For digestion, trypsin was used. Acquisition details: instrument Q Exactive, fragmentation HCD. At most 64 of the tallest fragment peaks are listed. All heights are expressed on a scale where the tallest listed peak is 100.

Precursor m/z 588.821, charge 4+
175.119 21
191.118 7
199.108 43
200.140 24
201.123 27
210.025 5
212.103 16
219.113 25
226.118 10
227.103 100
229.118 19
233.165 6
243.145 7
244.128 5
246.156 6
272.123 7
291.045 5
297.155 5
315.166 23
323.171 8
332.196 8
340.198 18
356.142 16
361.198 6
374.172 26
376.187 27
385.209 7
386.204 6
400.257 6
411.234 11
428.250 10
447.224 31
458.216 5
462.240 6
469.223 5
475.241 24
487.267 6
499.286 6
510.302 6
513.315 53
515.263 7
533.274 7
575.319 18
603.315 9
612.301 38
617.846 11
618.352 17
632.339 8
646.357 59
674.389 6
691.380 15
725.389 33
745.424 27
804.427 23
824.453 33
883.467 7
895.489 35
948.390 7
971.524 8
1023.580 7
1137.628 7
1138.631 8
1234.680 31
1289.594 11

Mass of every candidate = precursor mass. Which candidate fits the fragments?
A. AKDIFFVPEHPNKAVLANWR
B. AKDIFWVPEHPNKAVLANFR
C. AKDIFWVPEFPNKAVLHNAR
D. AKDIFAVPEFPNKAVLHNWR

D (AKDIFAVPEFPNKAVLHNWR). Count the b and y ions that match: 8 for A, 5 for B, 6 for C and 20 for D.

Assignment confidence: 0.99
What each peak is:
- y1, 175.119
- y2, 361.198
- y3, 475.241
- y4, 612.301
- y5, 725.389
- y6, 824.453
- y7, 895.489
- y8, 1023.580
- y9, 1137.628
- y10, 1234.680
- y10++, 617.846
- y11++, 691.380
- y13++, 804.427
- b2, 200.140
- b3, 315.166
- b4, 428.250
- b5, 575.319
- b6, 646.357
- b7, 745.424
- b9, 971.524
- y3-NH3, 458.216
- b3-H2O, 297.155
- a4, 400.257
- internal FA-CO, 191.118
- internal PE-CO, 199.108
- internal DI-CO, 201.123
- internal PN, 212.103
- internal FA, 219.113
- internal PE, 227.103
- internal DI, 229.118
- internal NK, 243.145
- internal KD, 244.128
- internal IFA, 332.196
- internal PNK, 340.198
- internal PEF, 374.172
- internal DIF, 376.187
- internal PNKA, 411.234
- internal DIFA, 447.224
- internal FPNK, 487.267
- internal PNKAV, 510.302
- y10++ M+1, 618.352
- y9 M+1, 1138.631